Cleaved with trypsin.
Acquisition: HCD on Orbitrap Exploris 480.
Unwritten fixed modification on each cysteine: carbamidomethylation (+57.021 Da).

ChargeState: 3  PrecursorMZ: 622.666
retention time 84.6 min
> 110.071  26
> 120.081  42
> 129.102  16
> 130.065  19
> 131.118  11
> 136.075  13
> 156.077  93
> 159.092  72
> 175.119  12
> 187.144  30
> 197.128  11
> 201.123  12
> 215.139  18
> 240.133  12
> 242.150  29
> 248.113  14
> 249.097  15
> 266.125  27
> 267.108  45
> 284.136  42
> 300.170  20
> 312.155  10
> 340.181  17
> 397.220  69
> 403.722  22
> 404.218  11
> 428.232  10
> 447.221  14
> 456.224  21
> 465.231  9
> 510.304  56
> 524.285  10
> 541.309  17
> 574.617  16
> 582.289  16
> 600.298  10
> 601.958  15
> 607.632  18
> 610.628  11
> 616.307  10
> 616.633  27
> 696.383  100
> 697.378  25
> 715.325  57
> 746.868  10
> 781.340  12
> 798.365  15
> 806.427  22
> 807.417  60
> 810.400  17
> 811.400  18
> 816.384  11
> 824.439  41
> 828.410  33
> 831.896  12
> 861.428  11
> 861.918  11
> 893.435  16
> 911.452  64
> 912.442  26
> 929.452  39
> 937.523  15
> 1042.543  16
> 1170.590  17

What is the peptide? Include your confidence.
EKDNIDITLQWLIQH
How sure: 99%

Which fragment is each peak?
696.383 = y5, 156.077 = y1, 159.092 = imm. W, 397.220 = y3, 911.452 = b8-H2O, 807.417 = y6-NH3, 715.325 = b6, 510.304 = y4, 267.108 = y2-NH3, 284.136 = y2, 824.439 = y6, 929.452 = b8, 828.410 = b7, 187.144 = int IT-CO, 242.150 = int LQ, 266.125 = y2-H2O, 110.071 = imm. H, 912.442 = b8-NH3, 456.224 = b8-H2O++, 300.170 = int WL, 215.139 = int IT, 1170.590 = b10, 340.181 = y5-NH3++, 810.400 = b7-H2O, 582.289 = b5-H2O, 1042.543 = b9, 937.523 = y7, 240.133 = b2-H2O, 197.128 = int IT-H2O, 428.232 = int LQW, 600.298 = b5, 465.231 = b8++

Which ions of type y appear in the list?
y1, y2, y3, y4, y5, y6 and y7.

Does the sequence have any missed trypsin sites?
After K2; 1 in total.

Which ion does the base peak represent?
Ion y5 is the peak at m/z 696.383: the last 5 residues (WLIQH), charge 1+.